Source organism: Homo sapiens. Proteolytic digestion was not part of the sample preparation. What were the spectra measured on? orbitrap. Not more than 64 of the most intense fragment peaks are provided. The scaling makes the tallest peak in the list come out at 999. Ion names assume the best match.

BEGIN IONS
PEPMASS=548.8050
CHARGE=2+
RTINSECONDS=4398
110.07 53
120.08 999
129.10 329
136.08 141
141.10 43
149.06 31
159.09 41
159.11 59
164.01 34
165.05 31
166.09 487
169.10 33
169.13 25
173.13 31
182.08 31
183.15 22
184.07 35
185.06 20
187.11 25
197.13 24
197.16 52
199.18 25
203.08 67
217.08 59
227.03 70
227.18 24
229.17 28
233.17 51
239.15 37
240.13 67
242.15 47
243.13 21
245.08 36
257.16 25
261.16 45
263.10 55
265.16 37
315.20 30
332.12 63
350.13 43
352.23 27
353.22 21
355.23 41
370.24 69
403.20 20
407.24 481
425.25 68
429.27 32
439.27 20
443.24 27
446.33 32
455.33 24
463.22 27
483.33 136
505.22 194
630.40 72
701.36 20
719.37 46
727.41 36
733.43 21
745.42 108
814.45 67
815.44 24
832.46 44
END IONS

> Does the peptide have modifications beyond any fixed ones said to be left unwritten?
Modifications to report: none.

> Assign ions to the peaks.
y1 +F = 166.09, y2 +V = 265.16, b2 +KQ = 257.16, b3 +L = 370.24, b4 +I = 483.33, b5 +F = 630.40, b6 +D = 745.42, b7 +S = 832.46, b2-H2O = 239.15, b2-NH3 = 240.13, b3-H2O = 352.23, b3-NH3 = 353.22, b4-H2O²⁺ = 233.17, b6-H2O = 727.41, b7-H2O = 814.45, b7-NH3 = 815.44, a2 = 229.17, a4 = 455.33, SV-CO internal = 159.11, SV-H2O internal = 169.10, SV internal = 187.11, LI-CO internal = 199.18, LI internal = 227.18, QL internal = 242.15, IF internal = 261.16, FD internal = 263.10, FDS-H2O internal = 332.12, FDS internal = 350.13, QLI internal = 355.23, IFDS internal = 463.22, Imm-F = 120.08

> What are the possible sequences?
1) KQLIFDSVF | 99%

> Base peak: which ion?
Peak at m/z 120.08, assigned Imm-F: the immonium ion of phenylalanine.

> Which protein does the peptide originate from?
Sorting and assembly machinery component 50 homolog (SAMM50, Q9Y512), residues 306 to 314.

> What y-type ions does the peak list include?
y1 and y2.